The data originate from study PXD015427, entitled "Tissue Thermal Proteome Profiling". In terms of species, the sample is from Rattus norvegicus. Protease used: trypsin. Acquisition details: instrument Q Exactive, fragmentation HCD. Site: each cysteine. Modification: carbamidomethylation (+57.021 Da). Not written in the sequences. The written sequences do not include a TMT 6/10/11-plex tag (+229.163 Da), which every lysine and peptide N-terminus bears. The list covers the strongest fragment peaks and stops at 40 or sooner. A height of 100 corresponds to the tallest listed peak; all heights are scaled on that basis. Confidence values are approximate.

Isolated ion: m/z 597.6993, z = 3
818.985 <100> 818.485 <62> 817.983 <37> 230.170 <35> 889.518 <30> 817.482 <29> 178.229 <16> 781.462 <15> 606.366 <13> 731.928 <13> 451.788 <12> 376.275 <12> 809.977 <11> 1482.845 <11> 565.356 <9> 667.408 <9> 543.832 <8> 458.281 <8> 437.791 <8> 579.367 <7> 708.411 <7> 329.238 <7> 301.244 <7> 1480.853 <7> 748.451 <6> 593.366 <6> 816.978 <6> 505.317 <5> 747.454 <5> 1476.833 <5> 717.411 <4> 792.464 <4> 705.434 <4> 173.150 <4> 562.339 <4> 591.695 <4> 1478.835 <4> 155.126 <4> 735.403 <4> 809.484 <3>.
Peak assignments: y1 +K at 376.275, y2 +E at 505.317, y3 +T at 606.366, y4 +V at 705.434, y5 +S at 792.464, y6 +P at 889.518, y8(2+) +SK at 667.408, y9(2+) +E at 731.928, b1 +V at 329.238, b2 +E at 458.281, b4(2+) +SK at 451.788, b6(2+) +PS at 543.832, b7(2+) +V at 593.366, b9(2+) +TE at 708.411, a1 at 301.244, p-18(3+) at 591.695, cleaved tag at 230.170
Peptide candidates:
1. VESKPSVTEK 99%
Molecular formula: C71[13C]12H142N15[15N]3O24 | Calculated monoisotopic mass: 1790.0758 Da | Matched intensity: 34% | Bonds covered: 8 of 9 | Taxon: Rattus norvegicus | Measured neutral mass: 1790.076 Da | Residues the ladder does not order: S3-K4